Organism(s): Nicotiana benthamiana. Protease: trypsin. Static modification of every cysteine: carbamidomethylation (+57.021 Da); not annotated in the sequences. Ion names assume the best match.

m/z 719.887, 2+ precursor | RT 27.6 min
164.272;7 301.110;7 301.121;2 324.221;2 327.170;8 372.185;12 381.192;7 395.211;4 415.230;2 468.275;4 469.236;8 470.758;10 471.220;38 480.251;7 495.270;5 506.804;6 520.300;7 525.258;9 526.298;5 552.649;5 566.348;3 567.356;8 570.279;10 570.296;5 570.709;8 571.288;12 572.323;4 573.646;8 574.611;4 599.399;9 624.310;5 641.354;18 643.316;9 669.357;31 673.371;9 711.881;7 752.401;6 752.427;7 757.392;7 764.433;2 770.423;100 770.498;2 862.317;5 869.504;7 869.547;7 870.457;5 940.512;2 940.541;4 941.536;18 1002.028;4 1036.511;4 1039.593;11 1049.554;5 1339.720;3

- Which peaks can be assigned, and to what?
  526.298 is y4, 673.371 is y5, 770.423 is y6, 869.504 is y7, 940.512 is y8, 470.758 is y8++, 1039.593 is y9, 520.300 is y9++, 1339.720 is y13, 570.296 is b7, 669.357 is b8, 395.211 is y3-H2O, 752.401 is y6-H2O, 495.270 is int(PFLH), 624.310 is int(PFLHE)

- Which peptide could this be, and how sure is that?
  1) VGGGEVAVPFLHEK	secure, 99%